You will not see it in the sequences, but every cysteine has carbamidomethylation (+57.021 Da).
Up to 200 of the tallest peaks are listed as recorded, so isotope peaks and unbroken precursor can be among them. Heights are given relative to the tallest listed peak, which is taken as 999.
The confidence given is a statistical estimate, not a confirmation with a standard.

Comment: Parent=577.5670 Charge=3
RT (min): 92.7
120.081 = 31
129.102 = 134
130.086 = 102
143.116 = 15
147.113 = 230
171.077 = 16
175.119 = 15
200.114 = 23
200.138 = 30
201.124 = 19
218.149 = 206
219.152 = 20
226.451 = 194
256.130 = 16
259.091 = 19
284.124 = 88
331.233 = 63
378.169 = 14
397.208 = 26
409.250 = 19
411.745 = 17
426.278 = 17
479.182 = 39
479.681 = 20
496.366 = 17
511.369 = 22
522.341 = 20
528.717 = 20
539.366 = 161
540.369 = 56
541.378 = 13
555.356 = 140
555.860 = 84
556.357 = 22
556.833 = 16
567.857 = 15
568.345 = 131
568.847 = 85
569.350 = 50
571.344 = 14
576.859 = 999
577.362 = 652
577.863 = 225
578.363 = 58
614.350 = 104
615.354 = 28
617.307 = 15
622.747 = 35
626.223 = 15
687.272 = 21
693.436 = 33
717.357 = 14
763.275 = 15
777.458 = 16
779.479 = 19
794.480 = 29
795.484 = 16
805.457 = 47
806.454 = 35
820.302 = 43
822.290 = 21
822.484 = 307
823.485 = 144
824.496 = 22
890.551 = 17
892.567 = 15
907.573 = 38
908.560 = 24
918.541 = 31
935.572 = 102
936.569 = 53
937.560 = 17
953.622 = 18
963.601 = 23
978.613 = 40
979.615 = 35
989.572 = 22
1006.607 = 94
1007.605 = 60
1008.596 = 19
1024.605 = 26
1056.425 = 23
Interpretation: EEVEGMVHGHCMCR
Match confidence: probable
Other possibilities: n/a
Modifications: only the fixed ones | Calculated mass: 1729.6793 Da | Mass error: -0.1 ppm | Intensity explained: 5% | Backbone bonds with an ion: 9 of 13 | Species: Homo sapiens | Residues the ladder does not order: G5-M6, C11-C13
Assigned peaks: [(175.119, "y1"), (259.091, "b2"), (479.182, "y7++"), (479.681, "y7++ 13C"), (528.717, "y8++"), (622.747, "y10++"), (626.223, "y4"), (687.272, "y11++"), (763.275, "y5"), (820.302, "y6"), (1056.425, "y8")]

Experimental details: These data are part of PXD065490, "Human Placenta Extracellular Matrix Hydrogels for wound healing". The sample originates from Homo sapiens. Digestion enzyme: trypsin. Mass spectrometer used: Orbitrap Exploris 480.